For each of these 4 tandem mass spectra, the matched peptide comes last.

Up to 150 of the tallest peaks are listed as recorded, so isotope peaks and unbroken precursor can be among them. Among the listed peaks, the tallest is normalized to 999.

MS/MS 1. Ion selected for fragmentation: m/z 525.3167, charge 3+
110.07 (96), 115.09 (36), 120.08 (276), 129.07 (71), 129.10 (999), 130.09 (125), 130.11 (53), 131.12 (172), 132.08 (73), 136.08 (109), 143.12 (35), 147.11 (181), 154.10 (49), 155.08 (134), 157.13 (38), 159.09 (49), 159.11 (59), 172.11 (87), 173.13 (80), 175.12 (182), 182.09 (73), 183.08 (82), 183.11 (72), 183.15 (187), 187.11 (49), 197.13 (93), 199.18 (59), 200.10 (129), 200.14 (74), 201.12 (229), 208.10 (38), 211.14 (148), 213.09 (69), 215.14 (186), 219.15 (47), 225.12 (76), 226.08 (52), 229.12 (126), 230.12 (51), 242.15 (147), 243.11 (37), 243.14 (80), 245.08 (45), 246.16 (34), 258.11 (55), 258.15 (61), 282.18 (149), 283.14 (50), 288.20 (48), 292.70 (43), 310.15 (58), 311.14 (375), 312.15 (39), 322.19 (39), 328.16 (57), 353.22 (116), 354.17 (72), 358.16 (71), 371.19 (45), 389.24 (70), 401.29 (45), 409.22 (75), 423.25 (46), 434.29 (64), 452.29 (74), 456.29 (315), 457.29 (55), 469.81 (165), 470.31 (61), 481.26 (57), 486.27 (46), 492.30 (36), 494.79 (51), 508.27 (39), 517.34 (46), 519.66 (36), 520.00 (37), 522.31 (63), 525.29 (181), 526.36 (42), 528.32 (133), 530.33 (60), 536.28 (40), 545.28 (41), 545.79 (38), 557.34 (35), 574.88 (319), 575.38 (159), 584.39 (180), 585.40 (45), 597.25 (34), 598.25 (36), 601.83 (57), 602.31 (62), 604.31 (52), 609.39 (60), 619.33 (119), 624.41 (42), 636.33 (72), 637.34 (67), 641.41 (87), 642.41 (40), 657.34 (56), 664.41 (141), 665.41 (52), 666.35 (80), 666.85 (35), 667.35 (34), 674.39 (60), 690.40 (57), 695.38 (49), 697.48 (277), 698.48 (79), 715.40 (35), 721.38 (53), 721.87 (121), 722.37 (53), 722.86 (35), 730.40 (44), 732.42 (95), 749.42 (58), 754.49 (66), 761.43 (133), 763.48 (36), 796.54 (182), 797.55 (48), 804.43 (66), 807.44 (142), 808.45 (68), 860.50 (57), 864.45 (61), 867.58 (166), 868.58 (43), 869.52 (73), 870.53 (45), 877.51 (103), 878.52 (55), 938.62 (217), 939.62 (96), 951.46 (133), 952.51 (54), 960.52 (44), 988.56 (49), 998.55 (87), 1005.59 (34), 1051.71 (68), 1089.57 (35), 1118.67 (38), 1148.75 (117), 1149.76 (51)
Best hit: VKDILQNVFKLEK (high, 90%)
Backbone bonds with an ion: 9 of 12; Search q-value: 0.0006; Residues the ladder does not order: K2-I4, L11-E12
Peak identities:
ion	m/z
imm. F	120.08
y1-H2O	129.10
y1-NH3	130.09
y1-H2O isotope	130.11
y1	147.11
b2-NH3	211.14
y2-H2O	258.15
y3	389.24
y12^3+	492.30
y8-NH3^2+	494.79
y4	517.34
y5	664.41
y6	763.48
y7-NH3	860.50
y7	877.51
y8-NH3	988.56
y8	1005.59
y9	1118.67

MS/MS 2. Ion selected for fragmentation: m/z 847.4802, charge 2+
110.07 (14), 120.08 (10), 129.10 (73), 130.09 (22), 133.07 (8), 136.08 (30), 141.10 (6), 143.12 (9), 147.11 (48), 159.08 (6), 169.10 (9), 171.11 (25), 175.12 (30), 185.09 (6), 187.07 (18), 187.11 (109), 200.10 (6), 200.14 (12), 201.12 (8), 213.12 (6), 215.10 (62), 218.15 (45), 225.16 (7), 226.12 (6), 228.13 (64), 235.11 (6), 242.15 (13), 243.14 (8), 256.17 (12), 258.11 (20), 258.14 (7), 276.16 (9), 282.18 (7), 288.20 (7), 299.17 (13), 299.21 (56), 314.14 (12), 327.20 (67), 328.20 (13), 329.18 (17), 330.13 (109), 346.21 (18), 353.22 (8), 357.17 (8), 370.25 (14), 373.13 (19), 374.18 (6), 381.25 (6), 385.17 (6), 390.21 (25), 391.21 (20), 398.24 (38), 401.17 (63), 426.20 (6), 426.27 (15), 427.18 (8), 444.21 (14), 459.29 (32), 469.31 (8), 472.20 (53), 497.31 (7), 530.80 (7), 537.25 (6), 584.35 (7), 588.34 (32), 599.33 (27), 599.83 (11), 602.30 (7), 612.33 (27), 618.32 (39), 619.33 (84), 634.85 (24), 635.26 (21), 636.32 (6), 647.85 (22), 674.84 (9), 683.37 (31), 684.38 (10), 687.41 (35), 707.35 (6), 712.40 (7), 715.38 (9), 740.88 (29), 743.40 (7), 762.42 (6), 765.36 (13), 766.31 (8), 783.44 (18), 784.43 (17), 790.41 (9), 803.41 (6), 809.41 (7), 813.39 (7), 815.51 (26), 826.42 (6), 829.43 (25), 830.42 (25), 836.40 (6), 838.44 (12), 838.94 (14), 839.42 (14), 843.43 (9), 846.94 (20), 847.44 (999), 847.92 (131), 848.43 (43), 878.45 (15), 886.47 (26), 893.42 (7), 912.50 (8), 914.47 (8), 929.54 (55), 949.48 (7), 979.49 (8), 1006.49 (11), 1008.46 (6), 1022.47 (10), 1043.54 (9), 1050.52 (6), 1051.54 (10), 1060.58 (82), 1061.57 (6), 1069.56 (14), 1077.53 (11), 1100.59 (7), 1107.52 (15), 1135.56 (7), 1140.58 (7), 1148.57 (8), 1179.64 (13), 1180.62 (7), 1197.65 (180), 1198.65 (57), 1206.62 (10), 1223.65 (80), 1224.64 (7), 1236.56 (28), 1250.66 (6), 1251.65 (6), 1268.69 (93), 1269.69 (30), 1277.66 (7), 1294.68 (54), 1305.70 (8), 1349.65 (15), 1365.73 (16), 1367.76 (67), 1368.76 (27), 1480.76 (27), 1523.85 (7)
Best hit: VAGVVAPTLPREDLEK (very high, 99%)
Backbone bonds with an ion: 8 of 15; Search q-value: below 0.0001; Residues the ladder does not order: V1-A2, T8-L9, P10-E15
Peak identities:
ion	m/z
y1-H2O	129.10
y1-NH3	130.09
a2	143.12
y1	147.11
b2	171.11
a3	200.14
b3	228.13
int. GVV	256.17
y2-H2O	258.14
a4	299.21
b4	327.20
b5	426.27
b6	497.31
y10^2+	599.33
y11^2+	634.85
y14^2+	762.42
y7	886.47
y9	1100.59
y10-H2O	1179.64
y10-NH3	1180.62
y10	1197.65
y10 isotope	1198.65
y11	1268.69
y11 isotope	1269.69
y12	1367.76
y12 isotope	1368.76
y14	1523.85

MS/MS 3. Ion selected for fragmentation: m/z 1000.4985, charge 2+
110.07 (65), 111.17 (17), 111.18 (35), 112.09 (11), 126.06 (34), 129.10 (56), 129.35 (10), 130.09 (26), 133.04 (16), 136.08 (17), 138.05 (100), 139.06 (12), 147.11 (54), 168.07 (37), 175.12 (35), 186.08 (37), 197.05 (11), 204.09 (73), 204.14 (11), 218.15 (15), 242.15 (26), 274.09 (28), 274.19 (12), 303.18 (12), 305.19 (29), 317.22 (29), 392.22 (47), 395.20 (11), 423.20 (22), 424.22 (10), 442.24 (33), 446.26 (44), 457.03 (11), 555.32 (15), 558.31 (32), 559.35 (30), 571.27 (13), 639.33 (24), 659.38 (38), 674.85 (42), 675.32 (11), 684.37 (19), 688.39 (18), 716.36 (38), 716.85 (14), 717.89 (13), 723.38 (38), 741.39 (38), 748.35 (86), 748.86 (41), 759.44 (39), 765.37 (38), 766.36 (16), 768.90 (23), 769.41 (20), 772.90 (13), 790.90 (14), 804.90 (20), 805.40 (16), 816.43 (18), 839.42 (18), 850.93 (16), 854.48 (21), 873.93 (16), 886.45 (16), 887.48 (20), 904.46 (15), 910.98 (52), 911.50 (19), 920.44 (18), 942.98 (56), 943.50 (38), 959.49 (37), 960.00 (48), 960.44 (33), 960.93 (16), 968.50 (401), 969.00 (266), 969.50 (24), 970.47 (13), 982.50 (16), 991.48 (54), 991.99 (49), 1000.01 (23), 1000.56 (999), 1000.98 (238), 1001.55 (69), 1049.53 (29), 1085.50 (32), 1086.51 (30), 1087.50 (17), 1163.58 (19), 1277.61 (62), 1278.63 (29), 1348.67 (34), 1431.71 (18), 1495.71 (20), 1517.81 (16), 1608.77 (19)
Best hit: DGLHGIQRGDIDAM(ox)ISSAK (very high, 99%)
Backbone bonds with an ion: 10 of 18; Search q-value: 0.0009; Residues the ladder does not order: G2-H4, G5-D10, I11-D12
Peak identities:
ion	m/z
imm. H	110.07
imm. R-NH3	112.09
y1-H2O	129.10
y1-NH3	130.09
y1	147.11
y2	218.15
y3	305.19
y4	392.22
b4	423.20
b12^2+	639.33
y7-CH4SO	659.38
b13^2+	674.85
y7	723.38
b14^2+	748.35
b14^2+ isotope	748.86
b15^2+	804.90
b15^2+ isotope	805.40
b16-H2O^2+	839.42
y18-CH4SO^2+	910.98
y18^2+	942.98
precursor-CH4SO^2+	968.50
precursor-CH4SO^2+ isotope	969.00
precursor-CH4SO^2+ 2nd isotope	969.50
precursor-H2O^2+	991.48
precursor-H2O^2+ isotope	991.99
b10	1049.53
b12	1277.61
b13	1348.67
b14-CH4SO	1431.71
b14	1495.71
b15	1608.77

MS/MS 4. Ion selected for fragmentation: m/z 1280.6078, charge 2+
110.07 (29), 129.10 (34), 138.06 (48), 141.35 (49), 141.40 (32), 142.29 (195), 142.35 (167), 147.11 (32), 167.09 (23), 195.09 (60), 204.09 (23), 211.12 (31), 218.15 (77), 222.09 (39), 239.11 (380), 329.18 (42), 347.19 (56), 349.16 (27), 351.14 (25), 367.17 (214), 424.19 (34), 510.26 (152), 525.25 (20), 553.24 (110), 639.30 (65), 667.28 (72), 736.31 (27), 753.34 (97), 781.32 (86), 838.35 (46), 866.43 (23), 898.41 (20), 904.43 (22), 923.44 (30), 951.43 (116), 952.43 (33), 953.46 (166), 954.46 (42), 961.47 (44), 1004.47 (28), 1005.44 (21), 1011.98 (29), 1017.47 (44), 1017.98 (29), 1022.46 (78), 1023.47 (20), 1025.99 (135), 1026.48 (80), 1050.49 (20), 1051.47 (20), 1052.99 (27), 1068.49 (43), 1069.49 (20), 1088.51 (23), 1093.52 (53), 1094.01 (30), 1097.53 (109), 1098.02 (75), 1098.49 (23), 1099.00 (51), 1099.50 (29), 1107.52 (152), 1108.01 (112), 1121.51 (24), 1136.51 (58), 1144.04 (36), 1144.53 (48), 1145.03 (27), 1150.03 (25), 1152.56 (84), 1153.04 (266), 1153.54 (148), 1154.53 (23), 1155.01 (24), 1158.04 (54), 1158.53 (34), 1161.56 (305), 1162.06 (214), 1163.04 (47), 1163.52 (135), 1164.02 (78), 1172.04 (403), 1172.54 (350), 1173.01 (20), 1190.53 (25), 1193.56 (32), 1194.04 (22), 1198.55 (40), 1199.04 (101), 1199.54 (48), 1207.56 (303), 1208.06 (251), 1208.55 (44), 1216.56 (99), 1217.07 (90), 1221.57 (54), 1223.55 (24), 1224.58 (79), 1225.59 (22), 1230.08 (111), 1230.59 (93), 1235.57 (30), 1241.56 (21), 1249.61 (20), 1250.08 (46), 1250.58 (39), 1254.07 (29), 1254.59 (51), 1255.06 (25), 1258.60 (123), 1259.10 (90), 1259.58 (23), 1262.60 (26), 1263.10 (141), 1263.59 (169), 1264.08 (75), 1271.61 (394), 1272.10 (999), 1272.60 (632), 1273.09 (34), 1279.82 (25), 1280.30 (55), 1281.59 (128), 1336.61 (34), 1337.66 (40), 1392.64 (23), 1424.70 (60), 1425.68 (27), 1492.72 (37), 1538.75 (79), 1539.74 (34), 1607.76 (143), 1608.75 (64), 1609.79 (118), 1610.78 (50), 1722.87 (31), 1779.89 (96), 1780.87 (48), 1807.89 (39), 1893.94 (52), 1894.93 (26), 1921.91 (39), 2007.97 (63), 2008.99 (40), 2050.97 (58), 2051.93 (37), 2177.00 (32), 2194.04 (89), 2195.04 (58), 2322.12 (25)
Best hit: THQGENNGLANSIRDSLNEYEAK (very high, 99%)
Backbone bonds with an ion: 22 of 22; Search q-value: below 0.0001; Residues the ladder does not order: none
Peak identities:
ion	m/z
imm. H	110.07
y1-H2O	129.10
y1	147.11
a2	211.12
y2	218.15
b2	239.11
y3-H2O	329.18
y3	347.19
b3-H2O	349.16
b3	367.17
b4	424.19
y4	510.26
a5	525.25
b5	553.24
y5	639.30
b6	667.28
y6-NH3	736.31
y6	753.34
b7	781.32
b8	838.35
y7	866.43
b17^2+	904.43
a9	923.44
b9	951.43
b9 isotope	952.43
y8	953.46
y8 isotope	954.46
b18^2+	961.47
b10-NH3	1005.44
b19-NH3^2+	1017.47
b19-NH3^2+ isotope	1017.98
b10	1022.46
b10 isotope	1023.47
b19^2+	1025.99
b19^2+ isotope	1026.48
y9	1068.49
y9 isotope	1069.49
y20-H2O^2+	1088.51
y20^2+	1097.53
b20-H2O^2+	1098.49
b20-NH3^2+	1099.00
b20-NH3^2+ isotope	1099.50
b20^2+	1107.52
b11	1136.51
y21-H2O^2+	1152.56
y21-NH3^2+	1153.04
y21-NH3^2+ isotope	1153.54
y21^2+	1161.56
y21^2+ isotope	1162.06
b21-H2O^2+	1163.04
b21-NH3^2+	1163.52
b21-NH3^2+ isotope	1164.02
b21^2+	1172.04
b21^2+ isotope	1172.54
b22-H2O^2+	1198.55
b22-NH3^2+	1199.04
b22-NH3^2+ isotope	1199.54
b22^2+	1207.56
b22^2+ isotope	1208.06
b22^2+ 2nd isotope	1208.55
y22-NH3^2+	1221.57
b12	1223.55
y10	1224.58
y10 isotope	1225.59
y22^2+	1230.08
y22^2+ isotope	1230.59
precursor-H2O^2+	1271.61
precursor-NH3^2+	1272.10
precursor-NH3^2+ isotope	1272.60
precursor-NH3^2+ 2nd isotope	1273.09
b13	1336.61
y11	1337.66
y12	1424.70
b14	1492.72
y13	1538.75
y13 isotope	1539.74
b15	1607.76
b15 isotope	1608.75
y14	1609.79
y15	1722.87
y16	1779.89
b17	1807.89
y17	1893.94
y17 isotope	1894.93
b18	1921.91
y18	2007.97
y18 isotope	2008.99
b19	2050.97
y20-NH3	2177.00
y20	2194.04
y20 isotope	2195.04
y21	2322.12

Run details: The sample derives from Homo sapiens. The digest was prepared with trypsin. Acquisition was done on Q Exactive HF.